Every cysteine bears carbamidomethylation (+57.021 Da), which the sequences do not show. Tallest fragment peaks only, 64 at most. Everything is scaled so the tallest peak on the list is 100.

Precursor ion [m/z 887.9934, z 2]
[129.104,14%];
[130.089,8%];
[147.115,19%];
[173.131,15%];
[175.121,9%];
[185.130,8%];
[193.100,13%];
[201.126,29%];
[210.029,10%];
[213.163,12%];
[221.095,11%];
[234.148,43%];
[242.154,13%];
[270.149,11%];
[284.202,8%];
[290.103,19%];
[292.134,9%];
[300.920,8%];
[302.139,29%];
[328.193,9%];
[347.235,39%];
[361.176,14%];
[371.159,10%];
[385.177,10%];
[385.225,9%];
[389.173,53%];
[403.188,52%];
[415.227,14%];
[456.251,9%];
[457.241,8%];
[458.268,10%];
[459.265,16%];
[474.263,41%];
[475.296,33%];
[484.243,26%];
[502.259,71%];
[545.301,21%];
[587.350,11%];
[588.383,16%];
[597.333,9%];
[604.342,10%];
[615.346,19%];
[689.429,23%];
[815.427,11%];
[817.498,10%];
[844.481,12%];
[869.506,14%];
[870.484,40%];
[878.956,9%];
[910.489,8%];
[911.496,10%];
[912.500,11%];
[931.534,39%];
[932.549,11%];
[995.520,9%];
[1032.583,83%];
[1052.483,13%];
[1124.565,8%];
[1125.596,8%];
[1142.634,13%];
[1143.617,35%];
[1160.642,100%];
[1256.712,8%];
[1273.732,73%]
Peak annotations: y1-H2O+ 129.104; y1-NH3+ 130.089; y1+ 147.115; a2+ 173.131; b2+ 201.126; internal VI 213.163; y2+ 234.148; internal IQ 242.154; b3-H2O+ 270.149; internal SSD 290.103; internal SDV 302.139; internal DVI 328.193; y3+ 347.235; b4-H2O+ 385.177; internal SSDV 389.173; b4+ 403.188; internal SDVI 415.227; internal DVIQ 456.251; y4-NH3+ 458.268; a5+ 474.263; y4+ 475.296; b5-H2O+ 484.243; b5+ 502.259; a6+ 587.350; y5+ 588.383; b6-H2O+ 597.333; b6+ 615.346; y6+ 689.429; y7+ 817.498; y8+ 931.534; y9+ 1032.583; y10-H2O+ 1142.634; y10-NH3+ 1143.617; y10+ 1160.642; y11-NH3+ 1256.712; y11+ 1273.732
Hits:
- LSSDVIQTNQTLQLSK - 99%
Error: +14.1 ppm; Backbone bonds with an ion: 13 of 15; Residues the ladder does not order: L1-S2, S3-D4

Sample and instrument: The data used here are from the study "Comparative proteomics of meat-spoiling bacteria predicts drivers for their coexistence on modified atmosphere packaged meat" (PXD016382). Protease used: trypsin. Tandem mass spectra were obtained on Q Exactive HF-X by means of HCD fragmentation.